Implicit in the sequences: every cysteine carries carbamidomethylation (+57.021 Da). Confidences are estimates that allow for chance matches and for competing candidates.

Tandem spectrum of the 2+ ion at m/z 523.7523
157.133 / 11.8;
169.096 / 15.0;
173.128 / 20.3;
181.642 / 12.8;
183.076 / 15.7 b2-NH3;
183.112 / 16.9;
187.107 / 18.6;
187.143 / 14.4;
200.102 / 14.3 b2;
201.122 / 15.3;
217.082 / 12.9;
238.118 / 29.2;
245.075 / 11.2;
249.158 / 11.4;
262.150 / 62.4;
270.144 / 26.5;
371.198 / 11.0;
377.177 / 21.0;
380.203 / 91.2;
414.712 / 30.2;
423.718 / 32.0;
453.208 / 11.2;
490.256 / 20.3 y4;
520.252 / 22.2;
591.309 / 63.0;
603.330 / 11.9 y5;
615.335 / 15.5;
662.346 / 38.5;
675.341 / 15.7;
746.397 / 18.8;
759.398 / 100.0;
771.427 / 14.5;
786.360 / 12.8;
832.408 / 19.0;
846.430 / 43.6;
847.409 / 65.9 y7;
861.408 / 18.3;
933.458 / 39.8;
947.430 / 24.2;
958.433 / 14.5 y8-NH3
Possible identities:
#1 AQDELDIDK (confidence 90%)
Mods: none
Backbone bonds with an ion: 3 of 8
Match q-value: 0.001
Protein match: Mitochondrial inner membrane m-AAA protease component YTA12 (YTA12, P40341)
Residues: 269-277
Taxon: Saccharomyces cerevisiae
Precursor neutral mass: 1045.490 Da

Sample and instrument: Organism: Saccharomyces cerevisiae. The sample: strain: BY4741; material: isolated vacuoles; genotype: vps35 deletion; time: stationary phase. Proteins were digested with trypsin. MS instrument: Orbitrap Eclipse | fragmentation: HCD.